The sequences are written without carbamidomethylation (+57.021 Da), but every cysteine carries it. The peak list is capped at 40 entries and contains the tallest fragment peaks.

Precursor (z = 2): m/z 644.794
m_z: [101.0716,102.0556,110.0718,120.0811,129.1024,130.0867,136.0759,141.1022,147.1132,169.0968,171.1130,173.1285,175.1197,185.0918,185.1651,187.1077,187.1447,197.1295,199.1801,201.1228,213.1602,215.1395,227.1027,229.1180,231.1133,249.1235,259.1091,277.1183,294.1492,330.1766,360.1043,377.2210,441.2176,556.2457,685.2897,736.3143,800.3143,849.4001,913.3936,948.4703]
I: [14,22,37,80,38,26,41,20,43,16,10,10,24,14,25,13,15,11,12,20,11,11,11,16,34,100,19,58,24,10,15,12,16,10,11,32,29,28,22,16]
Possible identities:
#1 EFVIDEDFM[Oxidation]K (99%)
Mods: oxidation on M9; Chemical formula: C58H85N11O20S; Monoisotopic mass: 1287.5693 Da; Species: Caenorhabditis elegans; Measured neutral mass: 1287.573 Da
Matched peaks: 102.0556 [a1], 120.0811 [F immonium], 129.1024 [y1-H2O], 130.0867 [y1-NH3], 147.1132 [y1], 185.1651 [int. VI-CO], 201.1228 [int. ID-CO], 213.1602 [int. VI], 229.1180 [int. ID], 249.1235 [a2], 259.1091 [b2-H2O], 277.1183 [b2], 294.1492 [y2], 360.1043 [int. DED], 377.2210 [y3-CH4SO], 441.2176 [y3], 556.2457 [y4], 685.2897 [y5], 736.3143 [y6-CH4SO], 800.3143 [y6], 849.4001 [y7-CH4SO], 913.3936 [y7], 948.4703 [y8-CH4SO]

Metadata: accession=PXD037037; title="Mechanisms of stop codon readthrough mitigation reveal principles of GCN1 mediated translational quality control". Species in the dataset: Caenorhabditis elegans and Homo sapiens. Digest: trypsin. The measurements used Q Exactive HF as the mass spectrometer and HCD for fragmentation.